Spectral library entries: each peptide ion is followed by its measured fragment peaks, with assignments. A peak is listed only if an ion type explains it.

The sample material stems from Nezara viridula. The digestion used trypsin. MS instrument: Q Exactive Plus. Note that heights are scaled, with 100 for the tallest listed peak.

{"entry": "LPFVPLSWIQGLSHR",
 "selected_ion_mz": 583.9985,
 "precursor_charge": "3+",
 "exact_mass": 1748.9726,
 "ions": {"159.09": [95, "Imm-W"], "175.12": [14, "y1"], "183.15": [31, "a2"], "211.14": [23, "b2"], "217.13": [13, "int PF-CO"], "245.13": [40, "int PF"], "274.12": [14, "int SW"], "298.18": [9, "int PLS"], "340.68": [13, "y6-NH3++"], "344.20": [28, "int PFV"], "358.21": [14, "b3"], "399.21": [21, "y3"], "457.28": [18, "b4"], "512.29": [11, "y4"], "542.29": [11, "y9++"], "546.30": [12, "y14+++"], "546.64": [14, "y14+++ isotope"], "569.31": [78, "y5"], "597.34": [9, "int PLSWI"], "641.37": [10, "int PFVPLS"], "647.36": [57, "y11++"], "696.89": [11, "y12++"], "697.37": [100, "y6"], "754.45": [11, "b7"], "770.43": [8, "y13++"], "810.46": [29, "y7"], "940.53": [13, "b8"], "1083.57": [19, "y9"], "1293.70": [13, "y11"]}}
Probability: 0.99

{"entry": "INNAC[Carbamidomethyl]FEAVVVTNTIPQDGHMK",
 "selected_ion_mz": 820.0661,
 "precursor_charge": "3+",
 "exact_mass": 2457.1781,
 "ions": {"211.11": [4, "b2-NH3"], "216.10": [6, "int TN"], "228.13": [16, "b2"], "229.09": [4, "int NN"], "299.13": [8, "int TNT-H2O"], "300.13": [4, "int NNA"], "317.14": [3, "int TNT"], "342.18": [8, "b3"], "406.69": [11, "y7++"], "413.21": [7, "b4"], "472.23": [8, "y4"], "508.18": [4, "int AC[Carbamidomethyl]FE"], "535.22": [5, "int PQDGH"], "587.26": [3, "y5"], "666.26": [6, "int PQDGHM"], "794.36": [6, "y7-H2O"], "812.37": [100, "y7"], "903.37": [3, "b8-NH3"], "920.39": [9, "b8"], "925.46": [10, "y8"], "1002.43": [6, "b9-NH3"], "1019.46": [10, "b9"], "1026.51": [8, "y9"], "1101.50": [3, "b10-NH3"], "1118.53": [6, "b10"], "1140.54": [9, "y10"], "1224.57": [4, "y11-NH3"], "1241.59": [17, "y11"], "1323.64": [3, "y12-NH3"], "1340.66": [10, "y12"], "1439.73": [7, "y13"]}}
Probability: 0.99

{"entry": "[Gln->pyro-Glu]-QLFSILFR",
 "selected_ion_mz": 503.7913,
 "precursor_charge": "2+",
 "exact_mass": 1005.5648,
 "ions": {"86.10": [14, "Imm-L/I"], "120.08": [100, "Imm-F"], "175.12": [15, "y1"], "322.18": [20, "y2"], "435.27": [88, "y3"], "548.35": [15, "y4"], "635.39": [54, "y5"]}}
Probability: 0.99

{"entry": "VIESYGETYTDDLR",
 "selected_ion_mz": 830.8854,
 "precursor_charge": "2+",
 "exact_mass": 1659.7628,
 "ions": {"136.08": [34, "Imm-Y"], "175.12": [12, "y1"], "185.16": [100, "a2"], "213.16": [65, "b2"], "288.20": [50, "y2"], "342.20": [17, "b3"], "601.30": [14, "y5-H2O"], "782.37": [18, "y6"], "883.42": [58, "y7"], "1069.48": [73, "y9"], "1232.54": [42, "y10"], "1319.58": [41, "y11"], "1448.63": [46, "y12"]}}
Probability: 0.99